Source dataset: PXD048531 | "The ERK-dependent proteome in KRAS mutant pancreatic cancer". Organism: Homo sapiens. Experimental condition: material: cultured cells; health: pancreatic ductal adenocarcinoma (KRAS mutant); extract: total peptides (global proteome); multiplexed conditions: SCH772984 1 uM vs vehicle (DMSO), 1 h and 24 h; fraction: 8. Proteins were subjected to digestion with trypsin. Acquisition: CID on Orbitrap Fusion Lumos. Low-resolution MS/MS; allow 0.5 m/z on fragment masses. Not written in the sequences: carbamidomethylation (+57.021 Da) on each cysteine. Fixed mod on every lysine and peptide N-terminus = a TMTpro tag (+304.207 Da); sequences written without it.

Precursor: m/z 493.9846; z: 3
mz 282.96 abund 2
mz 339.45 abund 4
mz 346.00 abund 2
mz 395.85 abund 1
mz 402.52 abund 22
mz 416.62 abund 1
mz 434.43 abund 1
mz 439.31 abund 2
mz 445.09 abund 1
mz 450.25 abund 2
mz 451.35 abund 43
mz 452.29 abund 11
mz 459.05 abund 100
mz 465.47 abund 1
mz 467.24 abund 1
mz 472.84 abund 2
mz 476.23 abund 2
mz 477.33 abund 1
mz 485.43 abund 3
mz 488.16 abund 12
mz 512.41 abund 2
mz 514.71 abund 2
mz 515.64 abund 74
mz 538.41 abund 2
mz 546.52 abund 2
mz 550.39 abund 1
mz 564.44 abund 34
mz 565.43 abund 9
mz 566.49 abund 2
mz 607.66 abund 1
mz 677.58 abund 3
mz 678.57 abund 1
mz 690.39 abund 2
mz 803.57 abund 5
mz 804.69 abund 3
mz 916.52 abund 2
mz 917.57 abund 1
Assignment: QEQLLLK (toss-up, 55%); or QQELLLK (toss-up, 40%)
More than one sequence is compatible with the scan.
Peak identities for the leading candidate:
m/z 282.96: y2++
m/z 339.45: y3++
m/z 402.52: b4++
m/z 451.35: y1
m/z 452.29: y1 isotope
m/z 459.05: b5++
m/z 488.16: p-H2O+++
m/z 515.64: b6++
m/z 564.44: y2
m/z 565.43: y2 isotope
m/z 677.58: y3
m/z 678.57: y3 isotope
m/z 690.39: b3
m/z 803.57: b4
m/z 804.69: b4 isotope
m/z 916.52: b5
m/z 917.57: b5 isotope